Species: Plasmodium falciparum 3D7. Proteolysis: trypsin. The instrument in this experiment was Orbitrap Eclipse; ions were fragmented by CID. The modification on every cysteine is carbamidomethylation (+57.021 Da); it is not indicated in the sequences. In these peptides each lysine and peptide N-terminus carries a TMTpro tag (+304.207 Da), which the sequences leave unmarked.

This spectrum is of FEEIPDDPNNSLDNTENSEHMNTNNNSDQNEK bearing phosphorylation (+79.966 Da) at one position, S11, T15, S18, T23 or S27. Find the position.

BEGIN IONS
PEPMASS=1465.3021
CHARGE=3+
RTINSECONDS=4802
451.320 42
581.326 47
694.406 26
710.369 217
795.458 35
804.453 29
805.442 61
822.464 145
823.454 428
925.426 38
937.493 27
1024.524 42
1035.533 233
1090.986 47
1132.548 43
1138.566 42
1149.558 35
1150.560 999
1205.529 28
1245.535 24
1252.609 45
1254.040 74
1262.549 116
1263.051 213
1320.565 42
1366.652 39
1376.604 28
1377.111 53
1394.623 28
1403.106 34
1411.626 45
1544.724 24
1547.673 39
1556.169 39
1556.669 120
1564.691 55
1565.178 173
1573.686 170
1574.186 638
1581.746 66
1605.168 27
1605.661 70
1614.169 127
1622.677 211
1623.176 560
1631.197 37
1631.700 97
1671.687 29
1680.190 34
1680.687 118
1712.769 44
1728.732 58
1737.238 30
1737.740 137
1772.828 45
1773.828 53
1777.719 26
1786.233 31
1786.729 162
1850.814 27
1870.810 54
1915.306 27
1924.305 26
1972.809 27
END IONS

The position is S11, as in FEEIPDDPNNS(ph)LDNTENSEHMNTNNNSDQNEK. The ion evidence from y18 2+ at 1205.529, y19 2+ at 1262.549 and b13 at 1870.810 matches a modified S11 and not a modification on T15. For y18 2+ at 1205.529, y19 2+ at 1262.549 and b13 at 1870.810, S11 gives a match and placement on S18 gives none. Fits S11, not T23: y19 2+ at 1262.549, y11 at 1581.746 and b13 at 1870.810.

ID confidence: 99%
Labelled peaks:
ion	m/z
y1	451.320
b2	581.326
y3	694.406
b3	710.369
a4	795.458
y4-H2O	804.453
b4-H2O	805.442
y4	822.464
b4	823.454
y13 2+	925.426
y5	937.493
y6	1024.524
b6	1035.533
b7-H2O	1132.548
y7	1138.566
b7	1150.560
y18 2+	1205.529
y8	1252.609
y19-NH3 2+	1254.040
y19 2+	1262.549
y19 2+ iso1	1263.051
y9	1366.652
y21 2+	1376.604
y21 2+ iso1	1377.111
b11-H3PO4	1544.724
y25-H3PO4 2+	1573.686
y11	1581.746
y25-NH3 2+	1614.169
y25 2+	1622.677
y25 2+ iso1	1623.176
y26-H3PO4 2+	1631.197
y26-H3PO4 2+ iso1	1631.700
y26-NH3 2+	1671.687
y26 2+	1680.190
y26 2+ iso1	1680.687
y28-H3PO4 2+	1737.238
b13-H3PO4	1772.828
b13-H3PO4 iso1	1773.828
b28-H2O 2+	1777.719
y28 2+	1786.233
b28 2+	1786.729
b13	1870.810